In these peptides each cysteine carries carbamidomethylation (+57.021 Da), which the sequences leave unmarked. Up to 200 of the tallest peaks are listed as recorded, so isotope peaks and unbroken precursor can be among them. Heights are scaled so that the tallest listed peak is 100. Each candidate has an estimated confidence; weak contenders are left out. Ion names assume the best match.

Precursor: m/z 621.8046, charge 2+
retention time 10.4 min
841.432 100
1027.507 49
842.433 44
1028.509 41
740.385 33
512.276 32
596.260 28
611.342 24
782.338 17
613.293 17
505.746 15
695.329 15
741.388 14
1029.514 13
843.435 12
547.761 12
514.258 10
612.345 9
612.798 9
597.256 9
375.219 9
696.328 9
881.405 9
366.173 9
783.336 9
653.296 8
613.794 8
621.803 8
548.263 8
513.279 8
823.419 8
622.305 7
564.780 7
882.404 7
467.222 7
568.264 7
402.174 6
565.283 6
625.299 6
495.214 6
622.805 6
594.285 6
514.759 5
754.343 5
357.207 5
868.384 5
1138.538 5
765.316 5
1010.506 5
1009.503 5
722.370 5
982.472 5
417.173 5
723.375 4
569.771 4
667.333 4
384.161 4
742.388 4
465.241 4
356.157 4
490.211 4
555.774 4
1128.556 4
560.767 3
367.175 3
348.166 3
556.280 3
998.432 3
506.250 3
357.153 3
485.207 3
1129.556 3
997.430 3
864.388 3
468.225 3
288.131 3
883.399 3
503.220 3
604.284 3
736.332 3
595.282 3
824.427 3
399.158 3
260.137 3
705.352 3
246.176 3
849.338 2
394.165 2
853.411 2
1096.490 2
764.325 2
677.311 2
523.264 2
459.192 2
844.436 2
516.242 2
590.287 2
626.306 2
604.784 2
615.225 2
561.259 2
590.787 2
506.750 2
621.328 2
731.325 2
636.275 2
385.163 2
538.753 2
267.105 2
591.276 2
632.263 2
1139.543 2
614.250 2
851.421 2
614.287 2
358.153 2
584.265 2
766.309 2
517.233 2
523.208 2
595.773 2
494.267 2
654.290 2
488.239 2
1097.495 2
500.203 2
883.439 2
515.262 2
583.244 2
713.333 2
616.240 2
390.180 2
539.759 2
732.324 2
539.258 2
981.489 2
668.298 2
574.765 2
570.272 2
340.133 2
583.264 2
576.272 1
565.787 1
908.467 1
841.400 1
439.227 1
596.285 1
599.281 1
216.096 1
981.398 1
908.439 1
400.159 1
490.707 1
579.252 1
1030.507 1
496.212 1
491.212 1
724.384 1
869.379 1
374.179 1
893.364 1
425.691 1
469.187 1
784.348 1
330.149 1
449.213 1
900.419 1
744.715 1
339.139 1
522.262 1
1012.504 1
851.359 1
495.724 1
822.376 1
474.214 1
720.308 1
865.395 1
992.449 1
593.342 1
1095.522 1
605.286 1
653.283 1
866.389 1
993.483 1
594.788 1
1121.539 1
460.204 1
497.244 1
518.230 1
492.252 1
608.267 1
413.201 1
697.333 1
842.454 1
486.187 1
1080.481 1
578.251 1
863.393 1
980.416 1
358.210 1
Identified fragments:
246.176  y2 +VK
375.219  y3 +E
512.276  y4 +H
611.342  y5 +V
740.385  y6 +E
841.432  y7 +T
1027.507  y8 +W
514.258  y8^2+
1128.556  y9 +T
564.780  y9^2+
216.096  b2 +NT
402.174  b3 +W
503.220  b4 +T
632.263  b5 +E
731.325  b6 +V
868.384  b7 +H
997.430  b8 +E
1096.490  b9 +V
357.207  y3-H2O
494.267  y4-H2O
722.370  y6-H2O
823.419  y7-H2O
1009.503  y8-H2O
505.746  y8-NH3^2+
555.774  y9-H2O^2+
384.161  b3-H2O
485.207  b4-H2O
486.187  b4-NH3
614.250  b5-H2O
851.359  b7-NH3
425.691  b7-H2O^2+
490.211  b8-H2O^2+
490.707  b8-NH3^2+
374.179  a3
612.798  prec-H2O^2+
613.293  prec-NH3^2+
621.803  prec^2+
260.137  int. TW-CO
267.105  int. HE
288.131  int. TW
366.173  int. EVH
399.158  int. WTE-H2O
417.173  int. WTE
465.241  int. VHEV
467.222  int. TEVH
495.214  int. EVHE
516.242  int. WTEV
358.210  y3-H2O M+1
367.175  int. EVH M+1
385.163  b3-H2O M+1
400.159  int. WTE-H2O M+1
468.225  int. TEVH M+1
491.212  b8-NH3^2+ M+1
506.250  y8-NH3^2+ M+1
506.750  y8-NH3^2+ M+2
513.279  y4 M+1
514.759  y8^2+ M+1
515.262  y8^2+ M+2
556.280  y9-H2O^2+ M+1
565.283  y9^2+ M+1
565.787  y9^2+ M+2
612.345  y5 M+1
613.794  prec-NH3^2+ M+1
622.305  prec^2+ M+1
622.805  prec^2+ M+2
723.375  y6-H2O M+1
724.384  y6-H2O M+2
732.324  b6 M+1
741.388  y6 M+1
742.388  y6 M+2
824.427  y7-H2O M+1
842.433  y7 M+1
843.435  y7 M+2
844.436  y7 M+3
998.432  b8 M+1
1010.506  y8-H2O M+1
1028.509  y8 M+1
1029.514  y8 M+2
1097.495  b9 M+1
1129.556  y9 M+1
Proposed peptides:
1) NTWTEVHEVK | 0.99
Mods: none
Share of listed intensity explained: 66%
Cleavages seen: 9 of 9
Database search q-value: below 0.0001
Measured neutral mass: 1241.595 Da

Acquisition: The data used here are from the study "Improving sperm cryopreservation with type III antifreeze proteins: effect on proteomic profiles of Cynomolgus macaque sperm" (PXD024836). Proteins were digested with trypsin. The measurements were made on timsTOF Pro.